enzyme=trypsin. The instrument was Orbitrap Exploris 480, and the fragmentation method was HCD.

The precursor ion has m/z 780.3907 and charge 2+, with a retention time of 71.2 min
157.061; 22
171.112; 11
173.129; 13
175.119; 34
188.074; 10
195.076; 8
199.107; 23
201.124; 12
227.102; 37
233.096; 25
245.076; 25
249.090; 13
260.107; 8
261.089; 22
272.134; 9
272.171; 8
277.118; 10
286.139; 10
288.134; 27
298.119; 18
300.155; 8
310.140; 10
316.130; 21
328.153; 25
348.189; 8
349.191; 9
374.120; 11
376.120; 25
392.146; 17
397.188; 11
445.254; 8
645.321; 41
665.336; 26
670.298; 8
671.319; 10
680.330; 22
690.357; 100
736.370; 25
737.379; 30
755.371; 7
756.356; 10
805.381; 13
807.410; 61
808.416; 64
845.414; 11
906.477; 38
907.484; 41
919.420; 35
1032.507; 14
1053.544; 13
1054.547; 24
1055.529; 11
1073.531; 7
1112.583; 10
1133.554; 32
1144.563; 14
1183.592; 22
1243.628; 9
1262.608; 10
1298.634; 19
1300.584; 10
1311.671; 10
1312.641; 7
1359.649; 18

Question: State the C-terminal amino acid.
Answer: R (arginine).

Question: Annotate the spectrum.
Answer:
- y1, 175.12
- y6, 690.36
- y7, 805.38
- y8, 919.42
- y9, 1032.51
- y10, 1133.55
- y11, 1262.61
- y12, 1359.65
- y12 2+, 680.33
- b2, 201.12
- y12-H2O 2+, 671.32
- b7-H2O, 737.38
- a2, 173.13

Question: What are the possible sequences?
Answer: VTPETLNDPEAFAR
Estimated probability: 99%
Likely also present: MEDEFVAAGYGVNR (2+, m/z 779.35): b2 261.09, b3 376.12, y4 445.25, y6 665.34, y7 736.37, y8 807.41, y9 906.48, y10 1053.54